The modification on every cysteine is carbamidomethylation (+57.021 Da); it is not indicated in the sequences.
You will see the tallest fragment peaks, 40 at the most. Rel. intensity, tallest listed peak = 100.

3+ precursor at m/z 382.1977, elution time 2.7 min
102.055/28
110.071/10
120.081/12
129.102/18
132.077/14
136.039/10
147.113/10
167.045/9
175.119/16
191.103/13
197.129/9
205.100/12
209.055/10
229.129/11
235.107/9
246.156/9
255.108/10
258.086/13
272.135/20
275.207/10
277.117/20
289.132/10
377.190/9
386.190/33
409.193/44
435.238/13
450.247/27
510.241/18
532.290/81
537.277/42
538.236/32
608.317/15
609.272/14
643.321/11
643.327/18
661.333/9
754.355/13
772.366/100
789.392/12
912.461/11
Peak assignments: 147.11 [y1 +K] | 275.21 [y2 +K] | 435.24 [y3 +C] | 532.29 [y4 +P] | 661.33 [y5 +E] | 789.39 [y6 +Q] | 129.10 [y1-H2O] | 643.32 [y5-H2O] | 772.37 [y6-NH3] | 386.19 [y6-H2O^2+] | 102.06 [imm. E]
Match: NQIQEPCKK
How sure: 99%
Elemental formula: C47H81N15O16S; Theoretical neutral mass: 1143.5706 Da; Precursor error: +0.5 ppm; Bonds covered: 6 of 8; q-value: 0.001; Order taken from the database: N1-I3

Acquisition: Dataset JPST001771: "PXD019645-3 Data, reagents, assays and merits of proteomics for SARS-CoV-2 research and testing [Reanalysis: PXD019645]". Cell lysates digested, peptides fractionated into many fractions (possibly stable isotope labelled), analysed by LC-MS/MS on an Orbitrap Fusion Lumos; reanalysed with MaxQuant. Experimental condition: material: cells. Proteins were proteolysed with trypsin. Instrument = Orbitrap Fusion Lumos.